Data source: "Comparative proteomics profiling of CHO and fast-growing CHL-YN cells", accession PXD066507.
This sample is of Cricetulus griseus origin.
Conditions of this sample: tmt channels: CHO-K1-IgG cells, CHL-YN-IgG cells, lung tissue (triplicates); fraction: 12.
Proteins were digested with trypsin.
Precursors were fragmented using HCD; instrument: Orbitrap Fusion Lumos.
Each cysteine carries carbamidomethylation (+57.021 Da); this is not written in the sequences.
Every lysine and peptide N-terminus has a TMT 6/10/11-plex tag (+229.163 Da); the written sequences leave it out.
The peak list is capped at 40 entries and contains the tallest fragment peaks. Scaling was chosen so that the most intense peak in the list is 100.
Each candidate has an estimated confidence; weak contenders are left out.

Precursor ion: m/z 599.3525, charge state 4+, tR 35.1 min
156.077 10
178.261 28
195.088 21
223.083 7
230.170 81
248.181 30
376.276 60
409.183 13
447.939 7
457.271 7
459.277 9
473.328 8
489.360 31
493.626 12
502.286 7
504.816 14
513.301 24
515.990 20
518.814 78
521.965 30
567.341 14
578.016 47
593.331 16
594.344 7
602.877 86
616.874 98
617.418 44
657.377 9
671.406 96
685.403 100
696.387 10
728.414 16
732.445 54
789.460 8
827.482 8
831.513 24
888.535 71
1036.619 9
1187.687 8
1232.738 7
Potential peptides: {"GATYGKPVHHGVN(+0.98)QLK": "99%"}
Modifications: deamidation on N13
Chemical formula: C100[13C]12H179N26[15N]3O28
Monoisotopic mass: 2393.3788 Da
Precursor error: +0.9 ppm
Intensity explained: 64%
Neutral mass: 2393.381 Da
Order not fixed by the main ion series: G1-T3, Y4-K6
Fragment ions:
156.077 10 ?
178.261 28 ?
195.088 21 internal-HG
223.083 7 ?
230.170 81 cleaved tag
248.181 30 ?
376.276 60 y(1)
409.183 13 internal-HGVN(+0.98)
447.939 7 ?
457.271 7 b(9)^3
459.277 9 b(3)
473.328 8 ?
489.360 31 y(2)
493.626 12 ?
502.286 7 ?
504.816 14 ?
513.301 24 y(7)^2
515.990 20 ?
518.814 78 b(6)^2
521.965 30 b(11)^3
567.341 14 b(7)^2
578.016 47 ?
593.331 16 b(13)^3
594.344 7 ?
602.877 86 ?
616.874 98 b(8)^2
617.418 44 y(3)
657.377 9 ?
671.406 96 ?
685.403 100 b(9)^2
696.387 10 ?
728.414 16 ?
732.445 54 y(4)
789.460 8 ?
827.482 8 ?
831.513 24 y(5)
888.535 71 y(6)
1036.619 9 b(6)
1187.687 8 ?
1232.738 7 b(8)